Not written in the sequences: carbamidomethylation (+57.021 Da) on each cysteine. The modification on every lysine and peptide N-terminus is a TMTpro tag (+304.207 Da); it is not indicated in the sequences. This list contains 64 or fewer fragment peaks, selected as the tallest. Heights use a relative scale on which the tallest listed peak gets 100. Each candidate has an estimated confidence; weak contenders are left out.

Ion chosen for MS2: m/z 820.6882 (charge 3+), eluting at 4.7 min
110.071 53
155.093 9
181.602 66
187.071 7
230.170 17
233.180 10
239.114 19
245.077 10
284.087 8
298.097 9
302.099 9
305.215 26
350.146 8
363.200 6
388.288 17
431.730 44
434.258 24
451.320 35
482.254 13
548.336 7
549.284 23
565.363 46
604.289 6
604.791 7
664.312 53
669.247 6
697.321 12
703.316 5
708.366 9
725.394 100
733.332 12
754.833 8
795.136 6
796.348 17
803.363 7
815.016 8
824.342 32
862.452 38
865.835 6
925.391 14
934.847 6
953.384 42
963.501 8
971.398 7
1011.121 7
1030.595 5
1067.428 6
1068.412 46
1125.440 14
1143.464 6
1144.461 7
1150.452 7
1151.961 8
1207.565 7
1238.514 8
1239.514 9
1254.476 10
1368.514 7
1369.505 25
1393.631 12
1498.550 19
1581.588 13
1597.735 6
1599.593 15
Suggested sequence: EDDCENGEDETHCNK - almost certain
Modifications: only the fixed ones
Molecular formula: C84[13C]14H152N24[15N]4O41S2
Precursor error: -1.4 ppm
Matched intensity: 66%
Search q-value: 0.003
Species: Mus musculus
Neutral mass: 2459.043 Da
Marked peaks:
110.071 53 Imm-H
155.093 9 unknown
181.602 66 unknown
187.071 7 internal GE
230.170 17 unknown
233.180 10 unknown
239.114 19 internal TH
245.077 10 internal ED
284.087 8 internal GED-H2O
298.097 9 internal HC
302.099 9 internal GED
305.215 26 intact tag
350.146 8 unknown
363.200 6 y3 2+
388.288 17 unknown
431.730 44 y4 2+
434.258 24 b1
451.320 35 y1
482.254 13 y5 2+
548.336 7 y2-NH3
549.284 23 b2
565.363 46 y2
604.289 6 y7 2+
604.791 7 y7 2+ M+1
664.312 53 b3
669.247 6 unknown
697.321 12 y9 2+
703.316 5 unknown
708.366 9 y3-NH3
725.394 100 y3
733.332 12 unknown
754.833 8 unknown
795.136 6 unknown
796.348 17 a4
803.363 7 unknown
815.016 8 prec-NH3 3+
824.342 32 b4
862.452 38 y4
865.835 6 unknown
925.391 14 a5
934.847 6 unknown
953.384 42 b5
963.501 8 y5
971.398 7 unknown
1011.121 7 unknown
1030.595 5 unknown
1067.428 6 b6
1068.412 46 unknown
1125.440 14 unknown
1143.464 6 unknown
1144.461 7 unknown
1150.452 7 unknown
1151.961 8 unknown
1207.565 7 y7
1238.514 8 unknown
1239.514 9 unknown
1254.476 10 unknown
1368.514 7 b9
1369.505 25 unknown
1393.631 12 y9
1498.550 19 unknown
1581.588 13 b11-NH3
1597.735 6 unknown
1599.593 15 unknown

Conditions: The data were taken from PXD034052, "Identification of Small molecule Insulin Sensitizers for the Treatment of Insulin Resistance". This sample is of Mus musculus origin. The protein sample was treated with trypsin for digestion. Instrument used: Orbitrap Eclipse. Fragmentation used: HCD.